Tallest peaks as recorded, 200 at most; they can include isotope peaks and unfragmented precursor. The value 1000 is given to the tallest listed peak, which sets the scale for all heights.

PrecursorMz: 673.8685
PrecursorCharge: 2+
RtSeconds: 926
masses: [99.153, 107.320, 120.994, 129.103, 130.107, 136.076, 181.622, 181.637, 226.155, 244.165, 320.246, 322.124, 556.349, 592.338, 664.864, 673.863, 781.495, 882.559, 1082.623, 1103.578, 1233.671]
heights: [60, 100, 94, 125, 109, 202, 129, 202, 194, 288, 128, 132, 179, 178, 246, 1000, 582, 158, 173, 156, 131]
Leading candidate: YTEATPKPSKPK
Est. probability: 90%
PTMs: none | Chemical formula: C61H99N15O19 | Calculated monoisotopic mass: 1345.7242 Da | Precursor mass error: -1.3 ppm | Share of listed intensity explained: 51% | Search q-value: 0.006 | Order not shown by the fragments: E3-T5, P6-K7, P8-K10, P11-K12
Peaks accounted for: y1-18 (129.103), imm Y (136.076), y2-18 (226.155), y2 (244.165), y5 (556.349), y11^2 (592.338), precursor-18^2 (664.864), y7 (781.495), y10 (1082.623), b10 (1103.578)

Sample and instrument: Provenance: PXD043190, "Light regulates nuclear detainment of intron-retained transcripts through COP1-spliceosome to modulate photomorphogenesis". The sample was prepared from Arabidopsis thaliana. The peptides come from proteins digested with trypsin. Run on Orbitrap Fusion, fragmented with HCD.